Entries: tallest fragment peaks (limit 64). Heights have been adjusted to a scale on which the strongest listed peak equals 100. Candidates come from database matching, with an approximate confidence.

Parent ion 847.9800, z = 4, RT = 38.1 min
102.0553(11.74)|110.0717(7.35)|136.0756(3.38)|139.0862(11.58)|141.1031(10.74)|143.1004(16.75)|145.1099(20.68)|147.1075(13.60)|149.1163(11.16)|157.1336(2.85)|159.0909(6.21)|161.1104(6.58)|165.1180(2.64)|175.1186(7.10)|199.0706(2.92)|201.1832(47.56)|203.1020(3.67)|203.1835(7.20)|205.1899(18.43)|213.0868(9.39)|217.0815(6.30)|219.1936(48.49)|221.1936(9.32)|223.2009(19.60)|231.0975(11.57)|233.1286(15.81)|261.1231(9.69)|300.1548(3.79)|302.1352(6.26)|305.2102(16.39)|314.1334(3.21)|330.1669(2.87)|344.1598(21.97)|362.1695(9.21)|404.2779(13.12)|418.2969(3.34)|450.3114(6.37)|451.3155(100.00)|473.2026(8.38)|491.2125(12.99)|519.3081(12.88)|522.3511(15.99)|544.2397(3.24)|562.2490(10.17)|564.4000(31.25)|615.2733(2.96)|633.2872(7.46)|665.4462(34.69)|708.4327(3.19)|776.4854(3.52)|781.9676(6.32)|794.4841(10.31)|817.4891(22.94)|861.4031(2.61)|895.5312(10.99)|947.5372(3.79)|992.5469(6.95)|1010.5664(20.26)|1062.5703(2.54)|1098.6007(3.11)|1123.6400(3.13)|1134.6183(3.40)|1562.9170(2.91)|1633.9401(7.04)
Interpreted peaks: y(1) 451.3155, y(2) 564.4000, y(3) 665.4462, y(4) 794.4841, y(5) 895.5312, y(6) 1010.5664, y(7) 1123.6400, b(1) 404.2779, b(2) 519.3081, b(8) 1562.9170, b(8)++ 781.9676, b(9) 1633.9401, b(9)++ 817.4891, b(11)++ 947.5372, b(13)++ 1062.5703, y(4)-H2O 776.4854, y(6)-H2O 992.5469, int. ALD 300.1548, int. TEA 302.1352, int. LDT 330.1669, int. PYT-H2O 344.1598, int. PYT 362.1695, int. PYTE 491.2125, int. PYTEA 562.2490, int. PYTEAA 633.2872, Imm-E 102.0553, Imm-Y 136.0756, cleaved tag 305.2102
Leading candidate: (+304.21)-VDQLK(+304.21)QELAPYTEAALDTETLK(+304.21)
Probability: 0.99
Modifications: an iTRAQ 8-plex tag on the N-terminus, an iTRAQ 8-plex tag on K5 and an iTRAQ 8-plex tag on K22
Formula: C130[13C]21H250N35[15N]3O48
Precursor error: +0.1 ppm
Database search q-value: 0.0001
Species: Acanthochromis polyacanthus
Residues the ladder does not order: Q3-L8, P10-Y11, T12-E13

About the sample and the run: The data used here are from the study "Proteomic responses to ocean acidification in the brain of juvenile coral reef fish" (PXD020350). Species of origin: Acanthochromis polyacanthus. Sample details: material: whole brain; time: juvenile, 5 weeks old; extract: protein, tryptic peptides, SCX fractionated; mixed channels: control and elevated CO2 (short-term, long-term, inter-generational) for sensitive and tolerant parental phenotypes. enzyme=trypsin. The spectra were recorded on Q Exactive HF.